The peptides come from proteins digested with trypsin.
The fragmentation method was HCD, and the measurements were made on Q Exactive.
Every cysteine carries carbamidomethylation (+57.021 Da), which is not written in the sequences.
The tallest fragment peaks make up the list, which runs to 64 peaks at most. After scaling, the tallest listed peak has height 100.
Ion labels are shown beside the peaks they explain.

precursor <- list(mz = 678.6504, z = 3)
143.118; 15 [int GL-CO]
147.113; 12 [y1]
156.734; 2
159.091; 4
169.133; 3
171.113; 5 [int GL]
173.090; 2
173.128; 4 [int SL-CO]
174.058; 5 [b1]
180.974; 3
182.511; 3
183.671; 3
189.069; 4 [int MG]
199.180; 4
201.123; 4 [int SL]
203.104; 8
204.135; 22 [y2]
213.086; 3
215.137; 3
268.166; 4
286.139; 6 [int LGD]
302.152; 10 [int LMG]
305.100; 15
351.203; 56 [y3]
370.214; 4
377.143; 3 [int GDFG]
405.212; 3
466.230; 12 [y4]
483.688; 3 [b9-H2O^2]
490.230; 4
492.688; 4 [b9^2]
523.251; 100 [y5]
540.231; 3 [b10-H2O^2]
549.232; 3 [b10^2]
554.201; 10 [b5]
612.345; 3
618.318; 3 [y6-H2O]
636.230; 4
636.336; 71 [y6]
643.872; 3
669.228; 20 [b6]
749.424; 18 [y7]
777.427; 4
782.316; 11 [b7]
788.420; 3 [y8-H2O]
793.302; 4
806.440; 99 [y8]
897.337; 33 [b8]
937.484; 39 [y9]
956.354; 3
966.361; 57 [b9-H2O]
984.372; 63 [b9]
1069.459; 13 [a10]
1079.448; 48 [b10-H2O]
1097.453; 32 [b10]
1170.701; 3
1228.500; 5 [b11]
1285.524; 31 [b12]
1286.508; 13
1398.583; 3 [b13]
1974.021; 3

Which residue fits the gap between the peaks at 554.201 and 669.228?
The separation is 115.027, consistent with aspartate (D) at residue mass 115.027.

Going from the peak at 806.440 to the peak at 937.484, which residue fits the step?
Here the gap is 131.044, a match for methionine (M) with its residue mass of 131.040.

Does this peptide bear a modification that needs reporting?
Yes. Modification list: acetylation on the N-terminus.

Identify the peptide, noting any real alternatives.
  [+42.0106]-MDGAHDLDSLMGLLGDFGK: 99%